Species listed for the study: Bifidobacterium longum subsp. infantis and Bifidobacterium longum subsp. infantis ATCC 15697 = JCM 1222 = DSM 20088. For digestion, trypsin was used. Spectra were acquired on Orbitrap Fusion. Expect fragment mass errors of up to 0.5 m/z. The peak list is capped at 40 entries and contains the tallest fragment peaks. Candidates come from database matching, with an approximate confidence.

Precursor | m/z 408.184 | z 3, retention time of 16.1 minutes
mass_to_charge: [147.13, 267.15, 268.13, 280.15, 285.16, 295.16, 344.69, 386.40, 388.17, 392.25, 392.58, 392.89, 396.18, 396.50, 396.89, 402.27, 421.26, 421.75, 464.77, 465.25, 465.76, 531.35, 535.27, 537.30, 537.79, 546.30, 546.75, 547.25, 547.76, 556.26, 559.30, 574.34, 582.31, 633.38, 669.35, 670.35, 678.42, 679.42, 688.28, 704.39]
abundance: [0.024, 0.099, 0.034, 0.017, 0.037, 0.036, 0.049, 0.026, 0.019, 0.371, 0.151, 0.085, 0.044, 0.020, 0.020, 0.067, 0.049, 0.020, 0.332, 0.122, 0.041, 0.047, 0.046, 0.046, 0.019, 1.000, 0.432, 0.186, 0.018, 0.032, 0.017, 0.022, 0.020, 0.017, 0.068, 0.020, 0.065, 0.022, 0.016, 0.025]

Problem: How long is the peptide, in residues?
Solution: Its length is 10 residues.

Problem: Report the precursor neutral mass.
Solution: 1221.530 Da = 3 × (m/z − 1.00728).

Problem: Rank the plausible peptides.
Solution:
* MYSHADEIEK | almost certain, 99%

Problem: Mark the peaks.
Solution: 147.13 y1; 633.38 y5; 704.39 y6; 421.26 y7^2; 464.77 y8^2; 546.30 y9^2; 295.16 b2; 267.15 a2

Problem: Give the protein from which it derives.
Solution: Beta-galactosidase (Blon_2334, B7GNN6, Bifidobacterium longum), residues 513 to 522.

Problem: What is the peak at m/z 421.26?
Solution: m/z 421.26 is y7^2: the last 7 residues (HADEIEK), charge 2+.

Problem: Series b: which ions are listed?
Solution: b2.